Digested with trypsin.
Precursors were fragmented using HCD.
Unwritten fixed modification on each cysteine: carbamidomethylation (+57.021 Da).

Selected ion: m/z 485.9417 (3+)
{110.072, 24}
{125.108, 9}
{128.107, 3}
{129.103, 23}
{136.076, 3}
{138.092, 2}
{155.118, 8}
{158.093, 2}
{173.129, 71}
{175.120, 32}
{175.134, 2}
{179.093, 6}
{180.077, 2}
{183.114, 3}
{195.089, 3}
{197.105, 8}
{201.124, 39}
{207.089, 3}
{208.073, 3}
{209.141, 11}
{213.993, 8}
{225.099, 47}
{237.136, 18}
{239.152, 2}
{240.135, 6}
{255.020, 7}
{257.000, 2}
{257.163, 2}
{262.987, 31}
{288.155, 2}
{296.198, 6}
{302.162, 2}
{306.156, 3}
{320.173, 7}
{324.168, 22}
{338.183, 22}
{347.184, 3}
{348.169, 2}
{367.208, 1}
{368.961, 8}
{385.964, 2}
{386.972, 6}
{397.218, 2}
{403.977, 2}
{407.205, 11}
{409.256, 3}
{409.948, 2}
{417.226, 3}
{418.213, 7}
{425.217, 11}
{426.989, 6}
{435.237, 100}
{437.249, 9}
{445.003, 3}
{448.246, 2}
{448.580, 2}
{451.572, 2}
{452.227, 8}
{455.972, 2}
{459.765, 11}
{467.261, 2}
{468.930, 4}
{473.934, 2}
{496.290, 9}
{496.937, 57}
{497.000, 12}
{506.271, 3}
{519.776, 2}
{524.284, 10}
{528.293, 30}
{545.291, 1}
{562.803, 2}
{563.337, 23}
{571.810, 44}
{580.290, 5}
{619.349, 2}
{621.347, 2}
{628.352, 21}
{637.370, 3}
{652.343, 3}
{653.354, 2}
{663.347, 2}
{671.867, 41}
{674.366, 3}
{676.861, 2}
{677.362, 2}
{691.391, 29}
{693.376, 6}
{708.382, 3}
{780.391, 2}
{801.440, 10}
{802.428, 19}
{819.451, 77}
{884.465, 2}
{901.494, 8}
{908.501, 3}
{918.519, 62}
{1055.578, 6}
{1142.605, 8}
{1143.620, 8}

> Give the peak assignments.
175.120 is y1; 338.183 is y2; 435.237 is y3; 563.337 is y4; 691.391 is y5; 819.451 is y6; 918.519 is y7; 459.765 is y7++; 1055.578 is y8; 528.293 is y8++; 1142.605 is y9; 571.810 is y9++; 628.352 is y10++; 671.867 is y11++; 448.246 is y11+++; 201.124 is b2; 637.370 is b6; 158.093 is y1-NH3; 320.173 is y2-H2O; 417.226 is y3-H2O; 418.213 is y3-NH3; 674.366 is y5-NH3; 802.428 is y6-NH3; 901.494 is y7-NH3; 519.776 is y8-NH3++; 562.803 is y9-H2O++; 183.114 is b2-H2O; 296.198 is b3-H2O; 173.129 is a2; 197.105 is int SH-CO; 207.089 is int SH-H2O; 209.141 is int HV-CO; 225.099 is int SH; 237.136 is int HV; 257.163 is int QK; 288.155 is int SIS; 306.156 is int SHV-H2O; 324.168 is int SHV; 425.217 is int SISH; 437.249 is int ISHV; 452.227 is int SHVQ; 110.072 is immonium H; 136.076 is immonium Y; 448.580 is y11+++ 13C

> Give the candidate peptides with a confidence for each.
LSISHVQQKPYR
Confidence in the match: 99%